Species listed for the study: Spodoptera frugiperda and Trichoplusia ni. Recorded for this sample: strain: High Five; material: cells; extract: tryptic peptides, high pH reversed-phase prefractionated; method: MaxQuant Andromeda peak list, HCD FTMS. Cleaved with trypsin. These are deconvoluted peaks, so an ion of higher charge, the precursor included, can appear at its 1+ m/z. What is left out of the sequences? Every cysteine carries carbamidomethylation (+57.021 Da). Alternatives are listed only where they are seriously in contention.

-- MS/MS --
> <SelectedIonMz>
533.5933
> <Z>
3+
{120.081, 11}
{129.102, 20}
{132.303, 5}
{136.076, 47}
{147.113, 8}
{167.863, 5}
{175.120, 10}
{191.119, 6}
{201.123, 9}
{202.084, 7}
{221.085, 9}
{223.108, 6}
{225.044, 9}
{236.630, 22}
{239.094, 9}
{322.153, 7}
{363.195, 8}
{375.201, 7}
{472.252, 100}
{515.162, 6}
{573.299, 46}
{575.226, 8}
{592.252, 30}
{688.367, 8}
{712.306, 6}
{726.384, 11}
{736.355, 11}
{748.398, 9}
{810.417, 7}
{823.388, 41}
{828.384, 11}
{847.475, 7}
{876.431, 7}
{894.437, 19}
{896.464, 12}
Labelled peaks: y1 (175.12), y3 (375.20), y4 (472.25), y4^2 (236.63), y5 (573.30), y6 (736.36), y7 (823.39), y8 (894.44), b4 (592.25), y8-H2O (876.43), b4-NH3 (575.23), a2 (322.15), Imm-Y (136.08)
Candidates:
1. WYNQIASYTPAER, almost certain
Formula: C73H103N19O22; Error: +3.5 ppm; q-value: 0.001; Source protein: Elongation factor 1-beta' (LOC113507643, A0A7E5WZM8); Location: 55-67; Protein's organism: Trichoplusia ni; Observed mass: 1597.758 Da; Order not fixed by the main ion series: W1-Q4, A11-E12